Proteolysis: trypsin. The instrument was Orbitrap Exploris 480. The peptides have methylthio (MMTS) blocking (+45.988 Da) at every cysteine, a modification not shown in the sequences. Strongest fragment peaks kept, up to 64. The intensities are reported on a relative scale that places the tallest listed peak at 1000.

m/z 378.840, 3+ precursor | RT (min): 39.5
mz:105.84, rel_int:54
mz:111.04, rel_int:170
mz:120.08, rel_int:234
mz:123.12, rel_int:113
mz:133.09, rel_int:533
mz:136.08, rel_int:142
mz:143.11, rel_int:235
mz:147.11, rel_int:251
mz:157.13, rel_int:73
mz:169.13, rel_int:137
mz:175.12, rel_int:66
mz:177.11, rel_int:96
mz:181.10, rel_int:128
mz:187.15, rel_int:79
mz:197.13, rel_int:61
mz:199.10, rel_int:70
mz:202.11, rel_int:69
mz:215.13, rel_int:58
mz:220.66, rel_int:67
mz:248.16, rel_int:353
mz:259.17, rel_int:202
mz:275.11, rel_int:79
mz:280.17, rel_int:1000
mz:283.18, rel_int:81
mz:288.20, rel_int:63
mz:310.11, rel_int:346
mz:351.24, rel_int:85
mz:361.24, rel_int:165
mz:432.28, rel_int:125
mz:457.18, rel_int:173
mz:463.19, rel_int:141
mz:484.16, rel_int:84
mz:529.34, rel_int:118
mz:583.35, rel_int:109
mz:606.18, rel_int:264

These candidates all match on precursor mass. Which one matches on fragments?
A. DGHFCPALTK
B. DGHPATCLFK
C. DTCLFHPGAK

A fits best.

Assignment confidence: 0.99
Ion assignments: immonium F at 120.08, y1 at 147.11, y2 at 248.16, b3 at 310.11, y3 at 361.24, y4 at 432.28, b4 at 457.18, y5 at 529.34, b5 at 606.18